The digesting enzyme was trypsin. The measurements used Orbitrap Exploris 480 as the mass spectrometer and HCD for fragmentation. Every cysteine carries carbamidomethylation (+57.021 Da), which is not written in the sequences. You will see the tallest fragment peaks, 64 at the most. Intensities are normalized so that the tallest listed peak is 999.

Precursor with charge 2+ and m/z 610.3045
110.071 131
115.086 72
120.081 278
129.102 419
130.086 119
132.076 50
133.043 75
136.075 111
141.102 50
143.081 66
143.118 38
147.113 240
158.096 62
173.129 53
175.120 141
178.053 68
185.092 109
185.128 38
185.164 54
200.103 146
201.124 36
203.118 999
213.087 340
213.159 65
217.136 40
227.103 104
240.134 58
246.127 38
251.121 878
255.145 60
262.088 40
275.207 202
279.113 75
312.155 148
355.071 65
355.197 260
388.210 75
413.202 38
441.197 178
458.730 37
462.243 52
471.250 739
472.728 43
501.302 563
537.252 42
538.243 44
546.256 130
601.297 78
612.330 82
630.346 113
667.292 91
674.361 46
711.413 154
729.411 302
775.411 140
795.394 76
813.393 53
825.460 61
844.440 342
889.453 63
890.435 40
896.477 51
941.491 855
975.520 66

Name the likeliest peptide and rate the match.
FMPDVEPEKK (confident, 99%)

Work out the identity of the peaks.
| m/z | ion |
|---|---|
| 120.081 | Imm-F |
| 129.102 | y1-H2O |
| 130.086 | y1-NH3 |
| 147.113 | y1 |
| 185.092 | int(PD-CO) |
| 213.087 | int(PD) |
| 227.103 | int(EP) |
| 251.121 | a2 |
| 275.207 | y2 |
| 279.113 | b2 |
| 312.155 | int(PDV) |
| 355.197 | int(PEK) |
| 441.197 | int(PDVE) |
| 462.243 | y8-H2O 2+ |
| 471.250 | y8 2+ |
| 501.302 | y4 |
| 537.252 | b9 2+ |
| 601.297 | precursor-H2O 2+ |
| 612.330 | y5-H2O |
| 630.346 | y5 |
| 667.292 | int(PDVEPE) |
| 729.411 | y6 |
| 844.440 | y7 |
| 941.491 | y8 |

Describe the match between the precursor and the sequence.
The mass error is -0.8 ppm, as the calculated m/z is 610.3050.

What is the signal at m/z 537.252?
At m/z 537.252 the ion is b9 2+, which denotes the first 9 residues (FMPDVEPEK), charge 2+.